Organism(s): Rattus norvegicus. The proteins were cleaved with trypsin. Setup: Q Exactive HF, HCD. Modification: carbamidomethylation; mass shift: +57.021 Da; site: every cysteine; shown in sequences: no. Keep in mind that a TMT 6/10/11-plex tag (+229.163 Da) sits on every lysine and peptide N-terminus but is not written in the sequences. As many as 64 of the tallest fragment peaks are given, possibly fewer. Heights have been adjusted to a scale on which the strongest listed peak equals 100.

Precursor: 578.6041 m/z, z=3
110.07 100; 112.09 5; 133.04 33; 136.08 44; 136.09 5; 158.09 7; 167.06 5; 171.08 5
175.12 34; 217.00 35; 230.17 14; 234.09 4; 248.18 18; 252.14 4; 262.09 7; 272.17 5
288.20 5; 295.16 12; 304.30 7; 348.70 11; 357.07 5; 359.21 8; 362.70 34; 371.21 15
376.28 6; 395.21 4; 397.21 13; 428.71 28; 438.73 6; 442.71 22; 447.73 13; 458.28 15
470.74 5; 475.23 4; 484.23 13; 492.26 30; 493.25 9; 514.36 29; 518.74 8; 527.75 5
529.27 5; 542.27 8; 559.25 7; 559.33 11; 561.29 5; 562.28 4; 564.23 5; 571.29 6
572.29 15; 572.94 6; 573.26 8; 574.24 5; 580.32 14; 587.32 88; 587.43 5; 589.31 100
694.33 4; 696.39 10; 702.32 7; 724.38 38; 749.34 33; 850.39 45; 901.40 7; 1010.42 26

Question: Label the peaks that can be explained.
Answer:
175.12  y1
395.21  y3
492.26  y4
589.31  y5
295.16  y5++
749.34  y6
850.39  y7
1010.42  y8
574.24  y9++
359.21  b1
458.28  b2
587.32  b3
724.38  b4
362.70  b4++
442.71  b5++
158.09  y1-NH3
475.23  y4-NH3
572.29  y5-NH3
484.23  b6-H2O++
559.33  a3
696.39  a4
234.09  CT-CO internal
252.14  PPG internal
262.09  CT internal
110.07  imm. H
112.09  imm. R-NH3
133.04  imm. C(cam)
136.08  imm. Y
230.17  intact tag

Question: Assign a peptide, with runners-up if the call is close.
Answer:
#1 EVEHCTCPPGYR (confidence 99%)

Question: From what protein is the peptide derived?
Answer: Heparan sulfate proteoglycan 2 (Hspg2, F1LTJ5), residues 1138 to 1149.

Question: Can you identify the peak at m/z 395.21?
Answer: The ion observed at m/z 395.21 is y3. It represents the last 3 residues (GYR), charge 1+.